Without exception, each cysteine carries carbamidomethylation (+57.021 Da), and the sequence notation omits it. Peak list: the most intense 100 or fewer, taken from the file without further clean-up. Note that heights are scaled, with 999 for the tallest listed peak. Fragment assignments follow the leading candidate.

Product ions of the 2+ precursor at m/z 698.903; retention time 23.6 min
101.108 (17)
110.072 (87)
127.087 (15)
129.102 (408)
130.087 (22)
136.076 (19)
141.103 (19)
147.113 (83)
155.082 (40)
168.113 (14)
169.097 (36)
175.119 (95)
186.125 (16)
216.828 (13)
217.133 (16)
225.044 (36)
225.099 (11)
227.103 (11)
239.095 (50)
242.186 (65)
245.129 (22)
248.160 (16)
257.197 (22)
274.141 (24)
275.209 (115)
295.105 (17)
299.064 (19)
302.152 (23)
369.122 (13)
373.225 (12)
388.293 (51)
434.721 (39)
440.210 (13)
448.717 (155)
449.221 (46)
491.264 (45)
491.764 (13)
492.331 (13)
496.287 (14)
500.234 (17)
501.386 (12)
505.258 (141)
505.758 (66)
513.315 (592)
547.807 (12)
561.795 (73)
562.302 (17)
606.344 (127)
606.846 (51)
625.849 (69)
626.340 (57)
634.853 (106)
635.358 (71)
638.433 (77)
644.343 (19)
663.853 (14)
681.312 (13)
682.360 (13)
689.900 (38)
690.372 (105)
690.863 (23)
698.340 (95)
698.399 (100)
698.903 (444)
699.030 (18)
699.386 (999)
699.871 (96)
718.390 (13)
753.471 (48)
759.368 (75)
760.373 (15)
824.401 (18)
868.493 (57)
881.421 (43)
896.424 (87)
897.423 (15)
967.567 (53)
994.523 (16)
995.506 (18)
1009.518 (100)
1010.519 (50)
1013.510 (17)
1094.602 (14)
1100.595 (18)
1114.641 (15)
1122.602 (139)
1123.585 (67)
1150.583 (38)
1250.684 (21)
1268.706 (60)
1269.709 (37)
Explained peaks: y1 147.11 | y2 275.21 | y3 388.29 | y4 501.39 | y5 638.43 | y6 753.47 | y7 868.49 | y8 967.57 | y9 1114.64 | y10 2+ 606.34 | y11 1268.71 | y11 2+ 634.85 | b2 186.13 | b6 644.34 | b7 759.37 | b8 896.42 | b8 2+ 448.72 | b9 1009.52 | b9 2+ 505.26 | b10 1122.60 | b10 2+ 561.80 | b11 1250.68 | b11 2+ 625.85 | y1-H2O 129.10 | y1-NH3 130.09 | y2-H2O 257.20 | b2-H2O 168.11 | b2-NH3 169.10 | b6-H2O 626.34 | b8-NH3 2+ 440.21 | a1 101.11 | a10 1094.60 | precursor-H2O 2+ 689.90 | precursor 2+ 698.90 | internal GP-CO 127.09 | internal GP 155.08 | internal PF-CO 217.13 | internal LK 242.19 | internal PF 245.13 | internal GPF 302.15 | internal HLLK 492.33 | imm(H) 110.07 | b8 2+ M+1 449.22 | b9 2+ M+1 505.76 | b10 2+ M+1 562.30 | y10 2+ M+1 606.85 | y11 2+ M+1 635.36 | b7 M+1 760.37 | b8 M+1 897.42 | b9 M+1 1010.52 | y11 M+1 1269.71
Top hit: KGPFVDDHLLKK
Confidence in the match: 99%
Also possible: -
Modifications: none
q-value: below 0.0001
Source protein: Small ribosomal subunit protein uS19 (rpsS, Q0RRR7)
Location: 7-18
Precursor neutral mass: 1395.791 Da
Residues the ladder does not order: none

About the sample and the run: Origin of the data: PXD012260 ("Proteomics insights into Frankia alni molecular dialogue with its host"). The sample was obtained from Frankia alni ACN14a. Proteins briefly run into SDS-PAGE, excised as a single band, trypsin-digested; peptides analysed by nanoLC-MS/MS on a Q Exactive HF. Conditions of this sample: strain: ACN14a. Peptides were produced with trypsin as the protease.